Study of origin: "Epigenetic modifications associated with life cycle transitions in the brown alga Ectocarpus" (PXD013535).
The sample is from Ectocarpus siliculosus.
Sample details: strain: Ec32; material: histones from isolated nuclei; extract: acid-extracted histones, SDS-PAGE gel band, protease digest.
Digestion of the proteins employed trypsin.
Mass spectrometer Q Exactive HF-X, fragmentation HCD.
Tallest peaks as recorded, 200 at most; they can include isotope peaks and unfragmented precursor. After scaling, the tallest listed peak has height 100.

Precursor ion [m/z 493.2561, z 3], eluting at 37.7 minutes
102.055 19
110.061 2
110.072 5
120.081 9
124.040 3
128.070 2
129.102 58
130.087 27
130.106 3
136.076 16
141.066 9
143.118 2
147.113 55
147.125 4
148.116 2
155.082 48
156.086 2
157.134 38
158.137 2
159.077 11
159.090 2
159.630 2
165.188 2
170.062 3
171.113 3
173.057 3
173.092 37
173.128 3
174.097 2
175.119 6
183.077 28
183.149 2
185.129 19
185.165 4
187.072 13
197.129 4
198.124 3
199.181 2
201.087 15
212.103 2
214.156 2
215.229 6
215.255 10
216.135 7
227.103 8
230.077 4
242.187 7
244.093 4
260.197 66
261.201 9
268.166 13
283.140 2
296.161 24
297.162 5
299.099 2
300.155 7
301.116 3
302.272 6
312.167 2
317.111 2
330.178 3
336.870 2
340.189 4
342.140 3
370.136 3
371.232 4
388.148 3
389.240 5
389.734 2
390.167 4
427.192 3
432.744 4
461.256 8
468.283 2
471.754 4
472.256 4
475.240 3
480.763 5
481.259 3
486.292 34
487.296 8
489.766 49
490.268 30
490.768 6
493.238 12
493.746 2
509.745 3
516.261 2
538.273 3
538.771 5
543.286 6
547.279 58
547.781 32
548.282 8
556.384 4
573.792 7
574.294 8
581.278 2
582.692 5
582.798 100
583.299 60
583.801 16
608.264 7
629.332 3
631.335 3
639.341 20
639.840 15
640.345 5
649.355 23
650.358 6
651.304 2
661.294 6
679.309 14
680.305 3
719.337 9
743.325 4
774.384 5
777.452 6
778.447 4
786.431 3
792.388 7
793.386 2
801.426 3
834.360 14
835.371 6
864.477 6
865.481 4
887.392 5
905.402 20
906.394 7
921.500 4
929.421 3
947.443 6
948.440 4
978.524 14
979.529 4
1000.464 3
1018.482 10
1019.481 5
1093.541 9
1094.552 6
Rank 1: EALADGGSKYPEIK
Confidence: secure, 99%
Competing matches: nothing close
Theoretical neutral mass: 1476.7460 Da | Precursor mass error: +0.3 ppm | Bonds covered: 12 of 13 | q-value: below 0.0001 | Order not fixed by the main ion series: E1-A2
Annotation: 147.113 [y1] | 260.197 [y2] | 389.240 [y3] | 486.292 [y4] | 649.355 [y5] | 777.452 [y6] | 864.477 [y7] | 432.744 [y7^2] | 921.500 [y8] | 461.256 [y8^2] | 978.524 [y9] | 489.766 [y9^2] | 547.279 [y10^2] | 582.798 [y11^2] | 639.341 [y12^2] | 201.087 [b2] | 129.102 [y1-H2O] | 130.087 [y1-NH3] | 242.187 [y2-H2O] | 371.232 [y3-H2O] | 468.283 [y4-H2O] | 480.763 [y9-H2O^2] | 538.273 [y10-H2O^2] | 538.771 [y10-NH3^2] | 573.792 [y11-H2O^2] | 183.077 [b2-H2O] | 296.161 [b3-H2O] | 102.055 [a1] | 173.092 [a2] | 157.134 [AL-CO internal] | 159.077 [AD-CO internal] | 173.057 [DG internal] | 185.129 [AL internal] | 187.072 [AD internal] | 198.124 [SK-H2O internal] | 216.135 [SK internal] | 227.103 [PE internal] | 230.077 [DGG internal] | 244.093 [ADG internal] | 300.155 [LAD internal] | 301.116 [ADGG internal] | 317.111 [DGGS internal] | 330.178 [GGSK internal] | 340.189 [PEI internal] | 390.167 [YPE internal] | 136.076 [Y immonium] | 130.106 [y1-H2O isotope] | 148.116 [y1 isotope] | 158.137 [AL-CO internal isotope] | 174.097 [a2 isotope] | 261.201 [y2 isotope] | 297.162 [b3-H2O isotope] | 487.296 [y4 isotope] | 490.268 [y9^2 isotope] | 490.768 [y9^2 2nd isotope] | 547.781 [y10^2 isotope] | 548.282 [y10^2 2nd isotope] | 574.294 [y11-H2O^2 isotope] | 583.299 [y11^2 isotope] | 583.801 [y11^2 2nd isotope] | 639.840 [y12^2 isotope] | 640.345 [y12^2 2nd isotope] | 650.358 [y5 isotope] | 865.481 [y7 isotope] | 979.529 [y9 isotope]